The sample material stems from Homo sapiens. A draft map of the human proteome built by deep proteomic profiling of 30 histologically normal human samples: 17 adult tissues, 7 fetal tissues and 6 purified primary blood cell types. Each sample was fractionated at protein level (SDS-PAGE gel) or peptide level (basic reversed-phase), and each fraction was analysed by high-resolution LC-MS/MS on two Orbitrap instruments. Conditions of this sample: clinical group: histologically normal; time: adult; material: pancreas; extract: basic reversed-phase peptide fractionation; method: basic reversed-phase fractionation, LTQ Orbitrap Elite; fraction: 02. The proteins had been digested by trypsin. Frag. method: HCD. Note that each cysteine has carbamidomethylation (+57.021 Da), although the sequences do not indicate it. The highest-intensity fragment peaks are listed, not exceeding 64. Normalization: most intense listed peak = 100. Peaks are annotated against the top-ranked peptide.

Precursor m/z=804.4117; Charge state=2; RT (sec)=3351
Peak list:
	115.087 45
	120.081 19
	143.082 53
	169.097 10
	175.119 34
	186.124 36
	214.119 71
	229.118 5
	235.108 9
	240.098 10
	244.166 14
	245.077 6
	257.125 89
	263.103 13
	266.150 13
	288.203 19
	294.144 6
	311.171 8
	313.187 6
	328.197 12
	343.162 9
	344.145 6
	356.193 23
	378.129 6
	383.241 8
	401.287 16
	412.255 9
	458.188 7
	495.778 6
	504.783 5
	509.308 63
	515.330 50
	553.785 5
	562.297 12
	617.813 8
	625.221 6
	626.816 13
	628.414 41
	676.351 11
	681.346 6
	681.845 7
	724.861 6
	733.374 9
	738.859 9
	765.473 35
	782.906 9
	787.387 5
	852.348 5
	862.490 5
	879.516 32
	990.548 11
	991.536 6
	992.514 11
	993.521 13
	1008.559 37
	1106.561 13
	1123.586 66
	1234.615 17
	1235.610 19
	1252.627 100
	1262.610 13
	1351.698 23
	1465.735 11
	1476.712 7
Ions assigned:
- y1 +R, 175.119
- y2 +I, 288.203
- y3 +I, 401.287
- y4 +N, 515.330
- y5 +I, 628.414
- y6 +H, 765.473
- y6(2+), 383.241
- y7 +N, 879.516
- y8 +E, 1008.559
- y8(2+), 504.783
- y9 +D, 1123.586
- y9(2+), 562.297
- y10 +E, 1252.627
- y10(2+), 626.816
- y11 +V, 1351.698
- y11(2+), 676.351
- y12 +N, 1465.735
- y12(2+), 733.374
- b1 +[+43.0058]-V, 143.082
- b2 +N, 257.125
- b3 +V, 356.193
- y7-NH3, 862.490
- y8-H2O, 990.548
- y8-NH3, 991.536
- y8-H2O(2+), 495.778
- y9-NH3, 1106.561
- y9-NH3(2+), 553.785
- y10-H2O, 1234.615
- y10-NH3, 1235.610
- y10-H2O(2+), 617.813
- y12-NH3(2+), 724.861
- b2-NH3, 240.098
- a1, 115.087
- a3, 328.197
- int. NV-CO, 186.124
- int. NV, 214.119
- int. VE, 229.118
- int. ED, 245.077
- int. NVE, 343.162
- int. VED, 344.145
- int. NVED, 458.188
Ranked matches:
1. [+43.0058]-VNVEDENHINIIR (very high)
Modifications: carbamylation on the N-terminus
Elemental formula: C67H110N22O24
Share of listed intensity explained: 79%
Bonds covered: 12 of 12
Protein's organism: Homo sapiens
Precursor neutral mass: 1606.809 Da
Stretches of unproven order: none